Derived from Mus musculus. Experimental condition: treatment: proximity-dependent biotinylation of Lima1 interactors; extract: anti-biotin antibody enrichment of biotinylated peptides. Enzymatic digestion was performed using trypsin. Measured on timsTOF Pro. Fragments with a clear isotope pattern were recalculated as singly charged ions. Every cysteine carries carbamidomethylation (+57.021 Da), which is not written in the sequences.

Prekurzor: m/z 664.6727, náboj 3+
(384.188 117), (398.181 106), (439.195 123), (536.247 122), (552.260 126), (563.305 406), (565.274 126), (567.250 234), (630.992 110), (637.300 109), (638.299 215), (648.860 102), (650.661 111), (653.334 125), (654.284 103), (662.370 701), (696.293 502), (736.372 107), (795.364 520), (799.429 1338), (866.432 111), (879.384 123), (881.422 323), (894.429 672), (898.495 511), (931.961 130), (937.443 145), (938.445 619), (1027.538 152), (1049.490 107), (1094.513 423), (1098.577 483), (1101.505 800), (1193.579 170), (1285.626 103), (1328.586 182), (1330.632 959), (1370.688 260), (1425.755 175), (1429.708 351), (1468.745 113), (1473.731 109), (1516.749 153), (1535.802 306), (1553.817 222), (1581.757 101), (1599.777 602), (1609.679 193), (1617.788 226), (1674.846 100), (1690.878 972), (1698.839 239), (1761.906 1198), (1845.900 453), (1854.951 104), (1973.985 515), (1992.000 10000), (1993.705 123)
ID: TEAHQEVVAEVHVSTVEK
How sure: 99%
PTMs: none
Chemical formula: C85H138N24O31
Theoretical neutral mass: 1990.9960 Da
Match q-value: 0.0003
From protein: A-kinase anchor protein 12 (Akap12, Q9WTQ5)
Position in protein: 386-403
Species: Mus musculus
Order not shown by the fragments: V16-E17
Matched peaks: 398.181 = b7^2+ | 439.195 = b4 | 563.305 = y5 | 567.250 = b5 | 630.992 = y17^3+ | 648.860 = y12^2+ | 662.370 = y6 | 696.293 = b6 | 795.364 = b7 | 799.429 = y7 | 866.432 = a8 | 894.429 = b8 | 898.495 = y8 | 1027.538 = y9 | 1094.513 = b10 | 1098.577 = y10 | 1193.579 = b11 | 1330.632 = b12 | 1425.755 = y13 | 1429.708 = b13 | 1516.749 = b14 | 1535.802 = y14-18 | 1553.817 = y14 | 1599.777 = b15-18 | 1617.788 = b15 | 1690.878 = y15 | 1698.839 = b16-18 | 1761.906 = y16 | 1845.900 = b17 | 1992.000 = precursor